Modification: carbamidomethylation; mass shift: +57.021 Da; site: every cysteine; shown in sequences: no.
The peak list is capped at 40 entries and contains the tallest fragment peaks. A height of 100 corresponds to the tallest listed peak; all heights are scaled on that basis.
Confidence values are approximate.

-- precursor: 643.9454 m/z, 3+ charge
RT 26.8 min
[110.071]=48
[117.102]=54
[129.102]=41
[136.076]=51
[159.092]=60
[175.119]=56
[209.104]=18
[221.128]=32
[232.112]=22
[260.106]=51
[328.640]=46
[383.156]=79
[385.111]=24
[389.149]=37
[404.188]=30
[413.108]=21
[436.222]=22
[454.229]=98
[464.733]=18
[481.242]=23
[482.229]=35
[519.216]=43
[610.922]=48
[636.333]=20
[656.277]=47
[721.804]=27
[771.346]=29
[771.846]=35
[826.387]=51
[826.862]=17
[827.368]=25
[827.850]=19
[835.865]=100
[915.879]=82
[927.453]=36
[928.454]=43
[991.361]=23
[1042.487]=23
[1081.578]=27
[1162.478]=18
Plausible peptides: no peptide assigned
Precursor neutral mass: 1928.814 Da

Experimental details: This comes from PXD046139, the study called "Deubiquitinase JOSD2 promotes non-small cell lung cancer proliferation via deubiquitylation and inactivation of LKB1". Species of origin: Homo sapiens. Experimental condition: material: cell lysate affinity pull-down. Enzyme: trypsin. Fragment spectra were generated by HCD and measured on Q Exactive Plus.